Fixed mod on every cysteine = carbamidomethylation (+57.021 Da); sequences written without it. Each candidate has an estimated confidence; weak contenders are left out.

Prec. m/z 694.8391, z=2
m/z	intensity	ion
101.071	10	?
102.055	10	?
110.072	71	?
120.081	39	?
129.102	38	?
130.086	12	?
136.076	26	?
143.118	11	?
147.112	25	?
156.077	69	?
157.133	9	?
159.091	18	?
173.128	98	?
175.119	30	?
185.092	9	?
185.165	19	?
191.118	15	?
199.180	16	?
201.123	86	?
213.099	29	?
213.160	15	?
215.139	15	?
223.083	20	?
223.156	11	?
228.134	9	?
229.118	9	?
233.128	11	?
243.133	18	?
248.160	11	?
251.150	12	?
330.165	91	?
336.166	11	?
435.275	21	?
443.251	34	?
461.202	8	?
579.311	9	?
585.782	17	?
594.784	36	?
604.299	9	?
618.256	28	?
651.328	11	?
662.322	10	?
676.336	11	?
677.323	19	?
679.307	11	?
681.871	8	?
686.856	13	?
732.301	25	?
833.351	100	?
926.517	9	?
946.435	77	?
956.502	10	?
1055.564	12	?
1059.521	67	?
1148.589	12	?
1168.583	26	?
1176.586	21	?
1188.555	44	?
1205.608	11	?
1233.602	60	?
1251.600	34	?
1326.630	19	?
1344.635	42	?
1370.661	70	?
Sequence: no peptide assigned

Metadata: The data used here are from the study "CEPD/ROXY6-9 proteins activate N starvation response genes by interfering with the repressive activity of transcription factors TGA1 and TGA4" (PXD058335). In terms of species, the sample is from Arabidopsis thaliana. Sample details: strain: Col-0; material: root; treatment: biotin 150 µM, 1 h; extract: streptavidin pull-down of biotinylated proteins. Proteins were cut into peptides with trypsin. Spectrometer: Q Exactive HF. Where isotope peaks gave a fragment's charge, it was converted to its singly charged m/z.